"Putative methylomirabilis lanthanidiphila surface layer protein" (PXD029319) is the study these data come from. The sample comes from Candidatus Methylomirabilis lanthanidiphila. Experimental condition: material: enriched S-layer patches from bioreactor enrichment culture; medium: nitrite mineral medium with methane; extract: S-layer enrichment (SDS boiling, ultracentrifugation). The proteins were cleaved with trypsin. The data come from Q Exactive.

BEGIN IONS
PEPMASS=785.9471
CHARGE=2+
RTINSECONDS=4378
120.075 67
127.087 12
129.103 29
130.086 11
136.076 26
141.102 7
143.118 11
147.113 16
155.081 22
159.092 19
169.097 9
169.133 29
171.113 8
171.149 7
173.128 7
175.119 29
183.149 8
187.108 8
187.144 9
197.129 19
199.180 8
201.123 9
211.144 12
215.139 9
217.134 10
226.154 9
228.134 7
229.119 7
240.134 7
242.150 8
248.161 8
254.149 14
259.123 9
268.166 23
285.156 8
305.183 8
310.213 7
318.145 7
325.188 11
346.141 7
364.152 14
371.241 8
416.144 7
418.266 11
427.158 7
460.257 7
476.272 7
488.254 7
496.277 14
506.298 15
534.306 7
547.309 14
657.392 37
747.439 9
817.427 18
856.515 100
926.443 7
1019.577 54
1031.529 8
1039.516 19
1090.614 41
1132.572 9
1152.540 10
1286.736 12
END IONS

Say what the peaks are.
- y8, 856.515
- y9, 1019.577
- y10, 1090.614
- y1-18, 129.103
- imm Y, 136.076
- internal IGP, 268.166
- y1, 147.113
- internal GPV, 254.149
- internal PLVAD, 496.277
- y5, 547.309
- y12, 1286.736
- y1-17, 130.086
- internal GIGP, 325.188
- y2, 248.161
- b4, 285.156
- y4, 476.272
- internal PLV, 310.213
- b3, 228.134
- b7-18, 534.306

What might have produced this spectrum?
GGIGPVAYPLVADLTK
Estimated confidence: firm

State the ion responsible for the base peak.
For m/z 856.515, the assignment is y8: the last 8 residues (PLVADLTK), charge 1+.